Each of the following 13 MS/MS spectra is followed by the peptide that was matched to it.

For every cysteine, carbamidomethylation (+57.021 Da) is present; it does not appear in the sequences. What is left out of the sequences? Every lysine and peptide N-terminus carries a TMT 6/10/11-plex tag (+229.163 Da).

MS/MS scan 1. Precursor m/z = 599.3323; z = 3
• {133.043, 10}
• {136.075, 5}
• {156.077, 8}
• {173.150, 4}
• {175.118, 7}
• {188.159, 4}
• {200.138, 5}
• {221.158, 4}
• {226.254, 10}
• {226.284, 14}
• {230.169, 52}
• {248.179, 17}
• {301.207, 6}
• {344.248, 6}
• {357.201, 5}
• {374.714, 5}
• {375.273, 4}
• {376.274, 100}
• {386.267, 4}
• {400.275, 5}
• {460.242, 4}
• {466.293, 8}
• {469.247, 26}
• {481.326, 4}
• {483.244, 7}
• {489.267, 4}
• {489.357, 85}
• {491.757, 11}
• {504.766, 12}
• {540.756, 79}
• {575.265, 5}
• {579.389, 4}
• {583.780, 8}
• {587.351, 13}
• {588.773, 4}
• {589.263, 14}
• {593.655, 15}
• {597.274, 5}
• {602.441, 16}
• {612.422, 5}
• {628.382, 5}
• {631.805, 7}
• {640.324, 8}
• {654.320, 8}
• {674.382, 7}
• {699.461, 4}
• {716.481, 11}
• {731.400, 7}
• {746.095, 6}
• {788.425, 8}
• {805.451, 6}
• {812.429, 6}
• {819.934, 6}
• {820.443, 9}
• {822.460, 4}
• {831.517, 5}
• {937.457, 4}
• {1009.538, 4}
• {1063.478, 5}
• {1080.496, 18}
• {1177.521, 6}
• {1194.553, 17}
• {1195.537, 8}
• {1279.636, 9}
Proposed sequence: RFASGGCDNLIK
Estimated probability: 0.99
Peak annotations: 133.043 (immonium C(cam)) | 230.169 (tag ion) | 374.714 (b5^2+) | 376.274 (y1) | 386.267 (b1) | 483.244 (b7^2+) | 489.357 (y2) | 540.756 (b8^2+) | 587.351 (b3-NH3) | 588.773 (b9-H2O^2+) | 589.263 (b9-NH3^2+) | 593.655 (parent-NH3^3+) | 602.441 (y3) | 654.320 (b10^2+) | 674.382 (b4-NH3) | 699.461 (y4-NH3) | 716.481 (y4) | 731.400 (b5-NH3) | 788.425 (b6-NH3) | 805.451 (b6) | 831.517 (y5) | 1063.478 (b8-NH3) | 1080.496 (b8) | 1177.521 (b9-NH3) | 1194.553 (b9)

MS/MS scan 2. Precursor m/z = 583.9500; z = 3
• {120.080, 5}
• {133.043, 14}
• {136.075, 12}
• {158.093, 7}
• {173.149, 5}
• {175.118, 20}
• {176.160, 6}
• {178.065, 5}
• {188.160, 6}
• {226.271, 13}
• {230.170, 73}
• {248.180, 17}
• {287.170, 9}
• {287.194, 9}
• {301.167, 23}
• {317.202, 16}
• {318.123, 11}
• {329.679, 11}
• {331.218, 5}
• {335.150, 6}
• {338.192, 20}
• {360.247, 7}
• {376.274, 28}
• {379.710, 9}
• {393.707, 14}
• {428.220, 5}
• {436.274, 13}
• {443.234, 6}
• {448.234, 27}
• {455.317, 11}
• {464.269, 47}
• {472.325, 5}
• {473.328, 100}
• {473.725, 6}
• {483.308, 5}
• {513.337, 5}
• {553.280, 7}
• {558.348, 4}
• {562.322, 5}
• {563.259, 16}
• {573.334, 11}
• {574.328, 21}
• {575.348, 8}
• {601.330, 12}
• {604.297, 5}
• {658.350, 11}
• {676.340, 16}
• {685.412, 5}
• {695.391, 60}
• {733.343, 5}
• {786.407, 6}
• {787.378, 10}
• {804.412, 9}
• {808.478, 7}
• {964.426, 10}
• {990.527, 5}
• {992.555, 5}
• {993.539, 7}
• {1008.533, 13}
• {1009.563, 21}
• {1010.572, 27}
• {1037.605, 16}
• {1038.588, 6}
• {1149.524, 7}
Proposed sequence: SFHGQCQLDLCR
Estimated probability: 0.99
Peak annotations: 120.080 (immonium F) | 133.043 (immonium C(cam)) | 158.093 (y1-NH3) | 175.118 (y1) | 230.170 (tag ion) | 301.167 (b3^2+) | 317.202 (b1) | 318.123 (y2-NH3) | 329.679 (b4^2+) | 335.150 (y2) | 393.707 (b5^2+) | 436.274 (a2) | 448.234 (y3) | 464.269 (b2) | 473.725 (b6^2+) | 563.259 (y4) | 573.334 (a3) | 601.330 (b3) | 658.350 (b4) | 676.340 (y5) | 786.407 (b5) | 787.378 (y6-NH3) | 804.412 (y6) | 964.426 (y7) | 1149.524 (y9)

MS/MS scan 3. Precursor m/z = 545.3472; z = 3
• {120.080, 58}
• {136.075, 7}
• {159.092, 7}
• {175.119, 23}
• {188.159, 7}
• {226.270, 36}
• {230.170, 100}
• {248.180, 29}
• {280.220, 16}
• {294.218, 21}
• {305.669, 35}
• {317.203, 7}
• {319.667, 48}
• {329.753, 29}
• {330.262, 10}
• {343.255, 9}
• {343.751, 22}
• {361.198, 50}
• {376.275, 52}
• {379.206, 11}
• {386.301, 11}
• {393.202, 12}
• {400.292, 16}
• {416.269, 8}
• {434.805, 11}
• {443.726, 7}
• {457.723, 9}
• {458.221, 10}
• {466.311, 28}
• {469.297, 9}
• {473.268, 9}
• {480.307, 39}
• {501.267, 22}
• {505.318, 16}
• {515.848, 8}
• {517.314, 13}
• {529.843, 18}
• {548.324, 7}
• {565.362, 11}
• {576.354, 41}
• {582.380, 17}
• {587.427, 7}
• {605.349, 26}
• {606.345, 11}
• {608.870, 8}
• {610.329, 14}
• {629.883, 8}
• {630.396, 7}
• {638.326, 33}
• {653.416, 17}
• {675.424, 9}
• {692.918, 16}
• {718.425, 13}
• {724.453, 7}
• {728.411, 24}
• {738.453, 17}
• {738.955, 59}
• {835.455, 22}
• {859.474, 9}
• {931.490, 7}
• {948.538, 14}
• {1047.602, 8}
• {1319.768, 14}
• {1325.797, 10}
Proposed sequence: KVLCVAEK
Estimated probability: 0.99
Peak annotations: 230.170 (tag ion) | 294.218 (b1^2+) | 343.751 (b2^2+) | 376.275 (y1) | 400.292 (b3^2+) | 480.307 (b4^2+) | 505.318 (y2) | 529.843 (b5^2+) | 565.362 (b6^2+) | 576.354 (y3) | 587.427 (b1) | 629.883 (b7^2+) | 675.424 (y4) | 835.455 (y5) | 948.538 (y6) | 1047.602 (y7)

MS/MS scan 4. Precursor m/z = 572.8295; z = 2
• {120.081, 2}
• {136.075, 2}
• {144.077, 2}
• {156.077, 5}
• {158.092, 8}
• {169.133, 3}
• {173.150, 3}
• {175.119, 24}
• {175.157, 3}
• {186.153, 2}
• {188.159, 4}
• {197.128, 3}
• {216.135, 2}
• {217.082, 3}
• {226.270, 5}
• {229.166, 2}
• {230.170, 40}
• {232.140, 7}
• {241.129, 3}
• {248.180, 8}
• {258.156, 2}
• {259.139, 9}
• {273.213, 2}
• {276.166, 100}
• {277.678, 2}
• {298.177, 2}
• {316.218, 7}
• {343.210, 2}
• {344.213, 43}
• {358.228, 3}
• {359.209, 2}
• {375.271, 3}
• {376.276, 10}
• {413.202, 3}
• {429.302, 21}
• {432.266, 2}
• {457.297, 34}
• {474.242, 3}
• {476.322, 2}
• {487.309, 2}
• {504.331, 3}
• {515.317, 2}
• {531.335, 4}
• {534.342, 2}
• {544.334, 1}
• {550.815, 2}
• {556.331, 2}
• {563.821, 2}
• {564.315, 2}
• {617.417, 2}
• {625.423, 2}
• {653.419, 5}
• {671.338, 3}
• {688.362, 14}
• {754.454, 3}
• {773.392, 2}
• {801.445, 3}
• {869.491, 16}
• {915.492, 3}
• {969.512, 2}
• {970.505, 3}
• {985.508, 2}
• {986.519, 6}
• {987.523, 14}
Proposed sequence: NIPVTDTR
Estimated probability: 0.99
Peak annotations: 158.092 (y1-NH3) | 169.133 (int(PV-CO)) | 175.119 (y1) | 197.128 (int(PV)) | 217.082 (int(TD)) | 230.170 (tag ion) | 258.156 (y2-H2O) | 259.139 (y2-NH3) | 276.166 (y2) | 298.177 (int(PVT)) | 316.218 (a1) | 344.213 (b1) | 413.202 (int(PVTD)) | 429.302 (a2) | 457.297 (b2) | 563.821 (parent-H2O^2+) | 564.315 (parent-NH3^2+) | 625.423 (a4) | 653.419 (b4) | 671.338 (y6-NH3) | 688.362 (y6) | 801.445 (y7) | 869.491 (b6)

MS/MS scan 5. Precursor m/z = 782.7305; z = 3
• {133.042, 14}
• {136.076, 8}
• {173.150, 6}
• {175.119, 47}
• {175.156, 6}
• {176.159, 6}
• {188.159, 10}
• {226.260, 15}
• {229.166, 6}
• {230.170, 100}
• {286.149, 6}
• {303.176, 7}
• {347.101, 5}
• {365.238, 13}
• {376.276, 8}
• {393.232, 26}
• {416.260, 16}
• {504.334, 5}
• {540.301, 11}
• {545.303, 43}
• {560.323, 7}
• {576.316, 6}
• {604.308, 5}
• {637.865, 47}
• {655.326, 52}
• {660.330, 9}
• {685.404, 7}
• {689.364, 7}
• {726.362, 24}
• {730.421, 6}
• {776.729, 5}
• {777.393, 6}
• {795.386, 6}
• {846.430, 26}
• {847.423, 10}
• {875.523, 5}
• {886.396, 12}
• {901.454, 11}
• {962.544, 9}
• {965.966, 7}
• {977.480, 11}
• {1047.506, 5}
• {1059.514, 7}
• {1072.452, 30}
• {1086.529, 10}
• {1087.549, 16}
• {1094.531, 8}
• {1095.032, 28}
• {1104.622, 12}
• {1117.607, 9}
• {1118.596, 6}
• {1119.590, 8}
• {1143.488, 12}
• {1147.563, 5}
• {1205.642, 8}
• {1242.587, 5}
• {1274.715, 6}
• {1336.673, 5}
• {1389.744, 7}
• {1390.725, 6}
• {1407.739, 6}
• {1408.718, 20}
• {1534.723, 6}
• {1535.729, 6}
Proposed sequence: YFDACADAVSKDELQR
Estimated probability: 0.99
Peak annotations: 133.042 (immonium C(cam)) | 136.076 (immonium Y) | 175.119 (y1) | 230.170 (tag ion) | 286.149 (y2-NH3) | 303.176 (y2) | 347.101 (int(DAC)) | 365.238 (a1) | 393.232 (b1) | 416.260 (y3) | 540.301 (b2) | 545.303 (y4) | 560.323 (int(SKD)) | 637.865 (y9^2+) | 655.326 (b3) | 660.330 (y5) | 689.364 (int(SKDE)) | 726.362 (b4) | 776.729 (parent-H2O^3+) | 846.430 (y13^2+) | 886.396 (b5) | 901.454 (b12^2+) | 965.966 (b13^2+) | 977.480 (y15^2+) | 1072.452 (b7) | 1086.529 (b15^2+) | 1104.622 (y7) | 1143.488 (b8) | 1274.715 (y9) | 1389.744 (y10)

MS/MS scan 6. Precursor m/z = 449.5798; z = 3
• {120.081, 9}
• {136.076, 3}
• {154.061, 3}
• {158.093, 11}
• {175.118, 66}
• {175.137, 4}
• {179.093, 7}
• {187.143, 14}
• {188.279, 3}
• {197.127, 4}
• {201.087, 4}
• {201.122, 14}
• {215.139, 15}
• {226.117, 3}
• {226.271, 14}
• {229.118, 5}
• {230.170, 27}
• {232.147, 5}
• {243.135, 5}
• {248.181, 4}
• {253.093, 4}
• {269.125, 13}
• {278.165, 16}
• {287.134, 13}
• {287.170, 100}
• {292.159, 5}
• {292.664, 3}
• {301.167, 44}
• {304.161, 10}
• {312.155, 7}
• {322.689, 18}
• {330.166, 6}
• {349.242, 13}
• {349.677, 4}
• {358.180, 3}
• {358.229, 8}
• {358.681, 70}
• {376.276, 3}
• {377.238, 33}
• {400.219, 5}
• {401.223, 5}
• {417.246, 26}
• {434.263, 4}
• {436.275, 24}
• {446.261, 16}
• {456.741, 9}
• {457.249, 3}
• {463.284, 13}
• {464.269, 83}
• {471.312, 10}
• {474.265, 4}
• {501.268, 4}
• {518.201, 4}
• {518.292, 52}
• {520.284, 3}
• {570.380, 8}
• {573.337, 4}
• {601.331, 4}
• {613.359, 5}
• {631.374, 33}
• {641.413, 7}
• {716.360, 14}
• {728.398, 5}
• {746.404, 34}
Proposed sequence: FSHDLTLER
Estimated probability: 0.99
Peak annotations: 120.081 (immonium F) | 158.093 (y1-NH3) | 175.118 (y1) | 187.143 (int(LT-CO)) | 197.127 (int(LT-H2O)) | 201.122 (int(DL-CO)) | 215.139 (int(LT)) | 229.118 (int(DL)) | 230.170 (tag ion) | 243.135 (int(LE)) | 253.093 (int(HD)) | 287.134 (y2-NH3) | 292.159 (b3-H2O^2+) | 301.167 (b3^2+) | 304.161 (y2) | 312.155 (int(DLT-H2O)) | 330.166 (int(DLT)) | 349.242 (a1) | 349.677 (b4-H2O^2+) | 358.681 (b4^2+) | 377.238 (b1) | 400.219 (y3-NH3) | 417.246 (y3) | 436.275 (a2) | 446.261 (b2-H2O) | 456.741 (b6-H2O^2+) | 464.269 (b2) | 501.268 (y4-NH3) | 518.292 (y4) | 573.337 (a3) | 601.331 (b3) | 631.374 (y5) | 716.360 (b4) | 728.398 (y6-H2O) | 746.404 (y6)

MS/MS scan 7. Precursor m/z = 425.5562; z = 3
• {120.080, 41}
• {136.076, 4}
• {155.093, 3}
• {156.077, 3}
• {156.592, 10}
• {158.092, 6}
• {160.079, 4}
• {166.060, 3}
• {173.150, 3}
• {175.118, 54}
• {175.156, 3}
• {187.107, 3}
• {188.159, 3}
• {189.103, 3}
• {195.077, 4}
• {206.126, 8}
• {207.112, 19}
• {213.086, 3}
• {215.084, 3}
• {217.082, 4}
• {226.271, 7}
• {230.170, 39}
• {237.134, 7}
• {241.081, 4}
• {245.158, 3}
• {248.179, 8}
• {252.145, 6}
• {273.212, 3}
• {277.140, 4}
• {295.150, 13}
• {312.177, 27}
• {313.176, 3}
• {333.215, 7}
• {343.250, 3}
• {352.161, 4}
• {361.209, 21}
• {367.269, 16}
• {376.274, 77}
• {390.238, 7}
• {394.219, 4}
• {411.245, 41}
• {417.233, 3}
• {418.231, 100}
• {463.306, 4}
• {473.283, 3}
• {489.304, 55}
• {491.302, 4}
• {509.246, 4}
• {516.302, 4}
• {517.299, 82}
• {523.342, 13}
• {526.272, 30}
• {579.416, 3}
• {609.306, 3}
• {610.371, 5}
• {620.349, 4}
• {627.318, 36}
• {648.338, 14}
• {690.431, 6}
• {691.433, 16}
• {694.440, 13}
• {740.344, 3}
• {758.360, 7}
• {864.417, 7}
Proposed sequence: MGVMTDVHR
Estimated probability: 0.99
Peak annotations: 156.592 (y2^2+) | 158.092 (y1-NH3) | 175.118 (y1) | 206.126 (y3^2+) | 217.082 (int(TD)) | 230.170 (tag ion) | 237.134 (int(VH)) | 295.150 (y2-NH3) | 312.177 (y2) | 333.215 (a1) | 352.161 (int(DVH)) | 361.209 (b1) | 390.238 (a2) | 394.219 (y3-NH3) | 411.245 (y3) | 418.231 (b2) | 489.304 (a3) | 509.246 (y4-NH3) | 517.299 (b3) | 526.272 (y4) | 609.306 (y5-H2O) | 620.349 (a4) | 627.318 (y5) | 648.338 (b4) | 740.344 (y6-H2O) | 758.360 (y6) | 864.417 (b6)

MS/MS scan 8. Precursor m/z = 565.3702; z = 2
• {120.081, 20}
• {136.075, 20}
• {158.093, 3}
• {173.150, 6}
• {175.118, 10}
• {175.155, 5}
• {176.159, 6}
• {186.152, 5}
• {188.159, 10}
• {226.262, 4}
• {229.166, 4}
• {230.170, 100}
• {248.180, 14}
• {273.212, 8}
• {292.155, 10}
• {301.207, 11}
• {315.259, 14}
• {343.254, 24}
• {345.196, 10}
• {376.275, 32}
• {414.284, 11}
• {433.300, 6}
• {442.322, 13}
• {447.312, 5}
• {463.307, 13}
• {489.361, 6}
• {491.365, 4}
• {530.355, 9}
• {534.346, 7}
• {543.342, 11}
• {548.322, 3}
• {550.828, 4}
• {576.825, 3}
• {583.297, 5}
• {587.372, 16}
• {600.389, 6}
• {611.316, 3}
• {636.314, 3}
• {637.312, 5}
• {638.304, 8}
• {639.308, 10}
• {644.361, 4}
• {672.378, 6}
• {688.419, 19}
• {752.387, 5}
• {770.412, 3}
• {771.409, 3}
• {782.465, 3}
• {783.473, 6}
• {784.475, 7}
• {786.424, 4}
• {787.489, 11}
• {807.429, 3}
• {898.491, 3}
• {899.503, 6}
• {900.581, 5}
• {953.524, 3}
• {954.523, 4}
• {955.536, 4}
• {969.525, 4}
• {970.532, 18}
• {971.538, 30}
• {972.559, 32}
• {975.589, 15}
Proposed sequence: LVTGPGK
Estimated probability: 0.99
Peak annotations: 230.170 (tag ion) | 315.259 (a1) | 343.254 (b1) | 376.275 (y1) | 433.300 (y2) | 442.322 (b2) | 530.355 (y3) | 587.372 (y4) | 600.389 (b4) | 688.419 (y5) | 787.489 (y6)

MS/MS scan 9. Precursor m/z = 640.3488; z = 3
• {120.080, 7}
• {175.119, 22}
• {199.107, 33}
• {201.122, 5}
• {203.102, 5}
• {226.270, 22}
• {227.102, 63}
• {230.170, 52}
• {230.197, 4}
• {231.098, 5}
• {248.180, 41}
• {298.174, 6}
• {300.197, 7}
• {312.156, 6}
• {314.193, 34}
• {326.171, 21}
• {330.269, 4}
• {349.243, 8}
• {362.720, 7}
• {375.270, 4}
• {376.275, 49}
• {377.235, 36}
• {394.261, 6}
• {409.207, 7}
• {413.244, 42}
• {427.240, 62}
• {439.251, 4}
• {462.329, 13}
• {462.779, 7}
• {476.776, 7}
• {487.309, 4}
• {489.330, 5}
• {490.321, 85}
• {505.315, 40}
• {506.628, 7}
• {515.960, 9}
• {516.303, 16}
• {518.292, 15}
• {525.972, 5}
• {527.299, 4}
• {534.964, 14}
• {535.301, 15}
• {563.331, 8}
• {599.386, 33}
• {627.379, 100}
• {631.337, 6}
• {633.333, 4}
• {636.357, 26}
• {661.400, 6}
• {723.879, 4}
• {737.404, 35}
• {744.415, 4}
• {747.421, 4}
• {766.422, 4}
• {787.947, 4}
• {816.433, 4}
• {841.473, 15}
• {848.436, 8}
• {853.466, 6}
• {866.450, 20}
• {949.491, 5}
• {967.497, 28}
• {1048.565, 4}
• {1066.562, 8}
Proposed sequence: FLHPEVTETMEK
Estimated probability: 0.99
Peak annotations: 120.080 (immonium F) | 199.107 (int(PE-CO)) | 201.122 (int(VT)) | 203.102 (int(TE-CO)) | 227.102 (int(PE)) | 230.170 (tag ion) | 231.098 (int(TE)) | 314.193 (b3^2+) | 326.171 (int(PEV)) | 349.243 (a1) | 362.720 (b4^2+) | 376.275 (y1) | 377.235 (b1) | 427.240 (b5^2+) | 462.329 (a2) | 476.776 (b6^2+) | 487.309 (y2-H2O) | 490.321 (b2) | 505.315 (y2) | 518.292 (b7-H2O^2+) | 527.299 (b7^2+) | 599.386 (a3) | 627.379 (b3) | 633.333 (b9-H2O^2+) | 636.357 (y3) | 737.404 (y4) | 848.436 (y5-H2O) | 853.466 (b5) | 866.450 (y5) | 949.491 (y6-H2O) | 967.497 (y6) | 1066.562 (y7)

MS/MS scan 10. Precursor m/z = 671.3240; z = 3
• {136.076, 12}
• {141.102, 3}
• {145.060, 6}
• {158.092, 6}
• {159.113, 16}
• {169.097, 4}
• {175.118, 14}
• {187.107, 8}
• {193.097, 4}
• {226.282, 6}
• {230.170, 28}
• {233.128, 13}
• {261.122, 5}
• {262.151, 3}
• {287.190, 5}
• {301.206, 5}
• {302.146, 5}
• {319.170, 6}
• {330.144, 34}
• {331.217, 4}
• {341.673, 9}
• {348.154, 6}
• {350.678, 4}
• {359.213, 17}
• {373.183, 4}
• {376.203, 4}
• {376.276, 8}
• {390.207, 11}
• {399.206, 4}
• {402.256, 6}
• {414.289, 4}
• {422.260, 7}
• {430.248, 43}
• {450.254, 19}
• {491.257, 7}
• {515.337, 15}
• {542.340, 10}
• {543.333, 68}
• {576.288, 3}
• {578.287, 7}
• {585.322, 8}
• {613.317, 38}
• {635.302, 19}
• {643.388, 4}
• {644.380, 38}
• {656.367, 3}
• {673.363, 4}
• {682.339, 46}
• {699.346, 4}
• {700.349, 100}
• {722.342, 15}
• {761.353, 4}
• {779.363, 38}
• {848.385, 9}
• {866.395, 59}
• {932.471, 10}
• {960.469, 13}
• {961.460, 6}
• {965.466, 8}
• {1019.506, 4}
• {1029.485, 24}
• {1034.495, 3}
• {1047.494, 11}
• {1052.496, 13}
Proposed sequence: GYYSPYSVSGSGSTAGSR
Estimated probability: 0.99
Peak annotations: 136.076 (immonium Y) | 145.060 (int(SG)) | 158.092 (y1-NH3) | 159.113 (int(SV-CO)) | 169.097 (int(SV-H2O)) | 175.118 (y1) | 187.107 (int(SV)) | 230.170 (tag ion) | 233.128 (int(PY-CO)) | 261.122 (int(PY)) | 262.151 (y2) | 287.190 (b1) | 302.146 (y3-NH3) | 319.170 (y3) | 330.144 (int(YSP-H2O)) | 348.154 (int(YSP)) | 373.183 (y4-NH3) | 390.207 (y4) | 422.260 (a2) | 450.254 (b2) | 491.257 (y5) | 578.287 (y6) | 585.322 (a3) | 613.317 (b3) | 682.339 (b4-H2O) | 700.349 (b4) | 722.342 (y8) | 761.353 (y9-H2O) | 779.363 (y9) | 848.385 (y10-H2O) | 866.395 (y10) | 932.471 (a6) | 960.469 (b6) | 965.466 (y11) | 1019.506 (a7) | 1029.485 (b7-H2O) | 1047.494 (b7) | 1052.496 (y12)

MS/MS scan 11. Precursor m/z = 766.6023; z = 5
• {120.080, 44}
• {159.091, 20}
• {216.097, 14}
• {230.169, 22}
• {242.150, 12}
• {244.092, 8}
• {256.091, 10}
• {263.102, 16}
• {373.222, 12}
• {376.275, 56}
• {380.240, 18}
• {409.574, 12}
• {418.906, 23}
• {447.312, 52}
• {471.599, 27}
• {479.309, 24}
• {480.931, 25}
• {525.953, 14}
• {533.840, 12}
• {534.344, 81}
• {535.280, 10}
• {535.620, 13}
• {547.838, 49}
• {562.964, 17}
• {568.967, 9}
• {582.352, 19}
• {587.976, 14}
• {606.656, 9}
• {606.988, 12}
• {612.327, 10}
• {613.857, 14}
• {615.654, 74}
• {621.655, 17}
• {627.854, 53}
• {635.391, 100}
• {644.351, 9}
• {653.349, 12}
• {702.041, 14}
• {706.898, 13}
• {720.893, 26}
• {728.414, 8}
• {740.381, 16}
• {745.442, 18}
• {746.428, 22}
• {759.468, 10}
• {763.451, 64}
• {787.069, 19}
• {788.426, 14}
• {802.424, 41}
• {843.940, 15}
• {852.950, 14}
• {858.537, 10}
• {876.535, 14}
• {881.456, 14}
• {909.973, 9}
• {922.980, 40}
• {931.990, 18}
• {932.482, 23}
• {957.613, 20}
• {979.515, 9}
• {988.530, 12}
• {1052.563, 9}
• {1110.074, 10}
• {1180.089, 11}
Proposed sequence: KGDVVHCWYTGTLQDGTVFDTNIQTSAK
Estimated probability: 0.99
Peak annotations: 120.080 (immonium F) | 159.091 (immonium W) | 216.097 (int(TN)) | 230.169 (tag ion) | 242.150 (int(LQ)) | 244.092 (int(QD)) | 263.102 (int(FD)) | 373.222 (y5-H2O^2+) | 376.275 (y1) | 380.240 (b3^2+) | 418.906 (b7^3+) | 447.312 (y2) | 479.309 (b5^2+) | 480.931 (b8^3+) | 534.344 (y3) | 535.280 (b9^3+) | 535.620 (b9^3+ M+1) | 547.838 (b6^2+) | 568.967 (b10^3+) | 587.976 (b11^3+) | 621.655 (b12^3+) | 627.854 (b7^2+) | 635.391 (y4) | 702.041 (b14^3+) | 720.893 (b8^2+) | 740.381 (b15^3+) | 745.442 (y5-H2O) | 746.428 (y5-NH3) | 759.468 (b3) | 763.451 (y5) | 802.424 (b9^2+) | 843.940 (b10-H2O^2+) | 852.950 (b10^2+) | 858.537 (b4) | 876.535 (y6) | 881.456 (b11^2+) | 922.980 (b12-H2O^2+) | 931.990 (b12^2+) | 957.613 (b5) | 979.515 (b13-H2O^2+) | 988.530 (b13^2+) | 1052.563 (b14^2+) | 1110.074 (b15^2+) | 1180.089 (b17-H2O^2+)

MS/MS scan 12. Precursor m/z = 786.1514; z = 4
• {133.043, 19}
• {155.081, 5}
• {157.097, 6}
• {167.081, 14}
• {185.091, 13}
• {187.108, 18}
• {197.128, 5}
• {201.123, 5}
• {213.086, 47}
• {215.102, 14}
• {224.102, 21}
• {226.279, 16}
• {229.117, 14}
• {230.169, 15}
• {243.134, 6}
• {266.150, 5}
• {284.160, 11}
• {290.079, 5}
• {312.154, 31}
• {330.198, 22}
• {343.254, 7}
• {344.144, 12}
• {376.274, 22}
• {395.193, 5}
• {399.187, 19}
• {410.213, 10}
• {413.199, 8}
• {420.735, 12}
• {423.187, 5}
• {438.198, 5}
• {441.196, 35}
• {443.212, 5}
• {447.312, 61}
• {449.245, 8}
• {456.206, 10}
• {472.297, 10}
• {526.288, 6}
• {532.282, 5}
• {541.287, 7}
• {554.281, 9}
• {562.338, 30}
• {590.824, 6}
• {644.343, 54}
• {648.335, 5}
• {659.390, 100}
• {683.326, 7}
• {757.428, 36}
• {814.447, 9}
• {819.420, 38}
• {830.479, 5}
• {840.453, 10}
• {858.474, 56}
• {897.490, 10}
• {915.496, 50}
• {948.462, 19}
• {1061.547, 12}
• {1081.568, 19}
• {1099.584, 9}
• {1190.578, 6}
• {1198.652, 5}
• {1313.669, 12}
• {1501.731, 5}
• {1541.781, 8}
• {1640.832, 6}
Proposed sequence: LEGDLTGPSVDVEVPDVELECPDAK
Estimated probability: 0.99
Peak annotations: 133.043 (immonium C(cam)) | 155.081 (int(GP)) | 157.097 (int(PS-CO)) | 167.081 (int(PS-H2O)) | 185.091 (int(PS)) | 187.108 (int(SV)) | 197.128 (int(VP)) | 201.123 (int(DL-CO)) | 213.086 (int(PD)) | 215.102 (int(VD)) | 229.117 (int(DL)) | 230.169 (tag ion) | 243.134 (int(EL)) | 266.150 (int(PSV-H2O)) | 284.160 (int(PSV)) | 290.079 (int(EC)) | 312.154 (int(VPD)) | 330.198 (y4^2+) | 343.254 (b1) | 344.144 (int(DVE)) | 376.274 (y1) | 399.187 (int(PSVD)) | 410.213 (y5^2+) | 441.196 (int(EVPD)) | 443.212 (int(VDVE)) | 447.312 (y2) | 472.297 (b2) | 554.281 (int(PDVEL)) | 562.338 (y3) | 644.343 (b4) | 659.390 (y4) | 683.326 (int(PDVELE)) | 757.428 (b5) | 819.420 (y5) | 830.479 (a6) | 858.474 (b6) | 897.490 (b7-H2O) | 915.496 (b7) | 948.462 (y6) | 1061.547 (y7) | 1081.568 (b9-H2O) | 1099.584 (b9) | 1190.578 (y8) | 1198.652 (b10) | 1313.669 (b11) | 1501.731 (y11) | 1541.781 (b13)

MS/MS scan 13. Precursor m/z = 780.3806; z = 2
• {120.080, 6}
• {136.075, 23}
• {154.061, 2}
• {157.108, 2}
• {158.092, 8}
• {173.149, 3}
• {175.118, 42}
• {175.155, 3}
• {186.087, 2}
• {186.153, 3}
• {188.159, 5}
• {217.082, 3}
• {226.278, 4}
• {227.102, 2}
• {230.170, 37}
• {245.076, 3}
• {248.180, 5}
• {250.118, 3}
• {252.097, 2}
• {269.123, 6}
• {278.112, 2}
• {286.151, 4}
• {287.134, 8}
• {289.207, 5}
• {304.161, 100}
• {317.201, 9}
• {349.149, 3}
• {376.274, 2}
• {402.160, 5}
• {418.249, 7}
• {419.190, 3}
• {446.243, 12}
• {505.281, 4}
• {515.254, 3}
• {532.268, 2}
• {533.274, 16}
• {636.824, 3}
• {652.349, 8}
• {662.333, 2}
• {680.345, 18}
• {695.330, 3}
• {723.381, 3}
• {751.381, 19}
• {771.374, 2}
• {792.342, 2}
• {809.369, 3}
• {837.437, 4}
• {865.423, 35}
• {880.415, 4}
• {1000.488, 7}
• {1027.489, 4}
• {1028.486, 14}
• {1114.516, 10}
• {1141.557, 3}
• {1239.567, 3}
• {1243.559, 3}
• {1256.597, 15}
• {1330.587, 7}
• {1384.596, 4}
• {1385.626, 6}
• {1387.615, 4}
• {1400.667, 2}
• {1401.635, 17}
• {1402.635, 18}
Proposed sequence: SESFANYIDER
Estimated probability: 0.99
Peak annotations: 120.080 (immonium F) | 136.075 (immonium Y) | 157.108 (y1-H2O) | 158.092 (y1-NH3) | 175.118 (y1) | 186.087 (int(AN)) | 217.082 (int(ES)) | 230.170 (tag ion) | 245.076 (int(DE)) | 250.118 (int(NY-CO)) | 278.112 (int(NY)) | 286.151 (y2-H2O) | 287.134 (y2-NH3) | 289.207 (a1) | 304.161 (y2) | 317.201 (b1) | 349.149 (int(ANY)) | 402.160 (y3-NH3) | 418.249 (a2) | 419.190 (y3) | 446.243 (b2) | 505.281 (a3) | 532.268 (y4) | 533.274 (b3) | 652.349 (a4) | 662.333 (b4-H2O) | 680.345 (b4) | 695.330 (y5) | 723.381 (a5) | 751.381 (b5) | 771.374 (parent-H2O^2+) | 792.342 (y6-NH3) | 809.369 (y6) | 865.423 (b6) | 880.415 (y7) | 1000.488 (a7) | 1027.489 (y8) | 1028.486 (b7) | 1114.516 (y9) | 1141.557 (b8) | 1239.567 (b9-NH3) | 1243.559 (y10) | 1256.597 (b9) | 1385.626 (b10)

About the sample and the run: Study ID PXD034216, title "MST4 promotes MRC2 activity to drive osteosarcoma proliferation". Material from Homo sapiens was analysed. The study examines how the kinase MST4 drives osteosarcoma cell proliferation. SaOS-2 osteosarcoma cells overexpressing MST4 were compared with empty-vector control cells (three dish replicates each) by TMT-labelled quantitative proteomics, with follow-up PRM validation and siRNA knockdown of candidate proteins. Sample conditions: strain: SaOS-2; material: osteosarcoma cells; tmt mix: MST4 overexpression and empty vector control, three replicates each. Protein cleavage by trypsin. Fragmentation was carried out by HCD, with Orbitrap Fusion as the instrument.